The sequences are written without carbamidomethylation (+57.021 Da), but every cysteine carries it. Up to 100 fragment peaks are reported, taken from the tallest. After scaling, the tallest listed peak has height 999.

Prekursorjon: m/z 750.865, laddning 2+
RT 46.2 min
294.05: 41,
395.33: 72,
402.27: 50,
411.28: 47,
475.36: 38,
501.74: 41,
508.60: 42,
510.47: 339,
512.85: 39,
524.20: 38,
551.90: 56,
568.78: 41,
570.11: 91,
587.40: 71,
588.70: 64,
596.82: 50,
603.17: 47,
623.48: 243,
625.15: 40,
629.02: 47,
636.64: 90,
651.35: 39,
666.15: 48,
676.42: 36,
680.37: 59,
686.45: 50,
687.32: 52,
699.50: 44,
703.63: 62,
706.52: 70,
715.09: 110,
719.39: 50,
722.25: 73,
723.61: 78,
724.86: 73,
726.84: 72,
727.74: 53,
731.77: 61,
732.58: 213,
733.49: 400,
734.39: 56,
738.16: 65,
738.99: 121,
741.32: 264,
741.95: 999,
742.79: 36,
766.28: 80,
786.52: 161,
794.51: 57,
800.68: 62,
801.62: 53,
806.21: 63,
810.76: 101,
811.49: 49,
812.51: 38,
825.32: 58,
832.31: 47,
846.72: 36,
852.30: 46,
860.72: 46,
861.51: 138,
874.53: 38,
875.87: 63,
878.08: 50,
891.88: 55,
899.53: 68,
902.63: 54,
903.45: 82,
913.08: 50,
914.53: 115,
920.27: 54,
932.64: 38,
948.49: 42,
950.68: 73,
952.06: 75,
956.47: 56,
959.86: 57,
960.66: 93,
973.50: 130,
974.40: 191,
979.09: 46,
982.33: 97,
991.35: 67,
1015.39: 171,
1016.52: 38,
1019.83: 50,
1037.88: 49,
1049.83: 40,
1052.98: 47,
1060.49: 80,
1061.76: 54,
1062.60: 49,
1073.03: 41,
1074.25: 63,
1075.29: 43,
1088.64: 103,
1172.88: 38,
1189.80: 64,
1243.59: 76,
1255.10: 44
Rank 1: QEDLTQYLN[Deamidated]TFK
Probability correct: 0.98
Close rivals: none
Matched intensity: 35%; Observed mass: 1499.715 Da; Residues the ladder does not order: Q1-E2, D3-L4, T10-K12
Fragment ions:
395.33 → y3+
510.47 → y4+
623.48 → y5+
786.52 → y6+
914.53 → y7+
1015.39 → y8+
1243.59 → y10+
587.40 → b5+
570.11 → b5-NH3+
861.51 → b7-NH3+
973.50 → b8-H2O+
974.40 → b8-NH3+
1088.64 → b9-H2O+
741.95 → precursor-H2O++
1016.52 → y8+ isotope

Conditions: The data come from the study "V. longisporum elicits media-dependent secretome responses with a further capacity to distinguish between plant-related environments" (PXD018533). Species of origin: Verticillium longisporum. Sample conditions: strain: Vl43; material: culture supernatant (exoproteome); medium: simulated xylem medium; time: 4 days in test medium after 4 days pre-culture. The digestion used trypsin. Spectra from LTQ Orbitrap Velos, fragmentation method CID. Low-resolution MS/MS; allow 0.5 m/z on fragment masses.